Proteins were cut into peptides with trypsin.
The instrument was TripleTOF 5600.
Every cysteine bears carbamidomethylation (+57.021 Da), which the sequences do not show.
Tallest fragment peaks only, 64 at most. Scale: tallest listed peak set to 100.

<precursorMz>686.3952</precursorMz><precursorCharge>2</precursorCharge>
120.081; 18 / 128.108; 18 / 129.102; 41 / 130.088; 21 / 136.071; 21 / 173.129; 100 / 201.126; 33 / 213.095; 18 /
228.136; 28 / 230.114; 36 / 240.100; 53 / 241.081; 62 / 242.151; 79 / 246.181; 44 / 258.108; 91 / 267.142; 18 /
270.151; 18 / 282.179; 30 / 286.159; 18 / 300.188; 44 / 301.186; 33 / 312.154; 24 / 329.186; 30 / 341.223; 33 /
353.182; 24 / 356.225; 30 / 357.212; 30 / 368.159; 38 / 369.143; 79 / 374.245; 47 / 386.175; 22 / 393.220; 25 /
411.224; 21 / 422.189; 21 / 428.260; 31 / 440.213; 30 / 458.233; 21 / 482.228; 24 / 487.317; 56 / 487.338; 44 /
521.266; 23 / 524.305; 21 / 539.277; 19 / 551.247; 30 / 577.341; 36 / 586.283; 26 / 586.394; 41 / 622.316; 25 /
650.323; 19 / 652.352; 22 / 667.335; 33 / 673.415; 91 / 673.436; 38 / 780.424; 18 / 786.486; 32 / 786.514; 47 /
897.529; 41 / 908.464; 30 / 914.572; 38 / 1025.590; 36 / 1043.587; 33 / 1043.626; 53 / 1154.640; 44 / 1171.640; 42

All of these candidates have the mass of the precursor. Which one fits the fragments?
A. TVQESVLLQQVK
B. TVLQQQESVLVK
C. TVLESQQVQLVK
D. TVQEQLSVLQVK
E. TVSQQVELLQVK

Best fit: D
Matching the b and y ions to the spectrum gives 7 for A, 2 for B, 4 for C, 12 for D and 4 for E.

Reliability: near certain
Peak annotations:
129.102	y1-H2O
130.088	y1-NH3
173.129	a2
201.126	b2
228.136	int VQ
230.114	int QE-CO
240.100	int QE-H2O
242.151	int QL
246.181	y2
258.108	int QE
301.186	a3
312.154	b3-NH3
329.186	b3
341.223	int VLQ
357.212	y3-NH3
374.245	y3
440.213	b4-H2O
458.233	b4
487.317	y4
577.341	y10-H2O 2+
586.283	b5
586.394	y5
673.415	y6
786.514	y7
897.529	y8-NH3
914.572	y8
1025.590	y9-H2O
1043.626	y9
1154.640	y10-NH3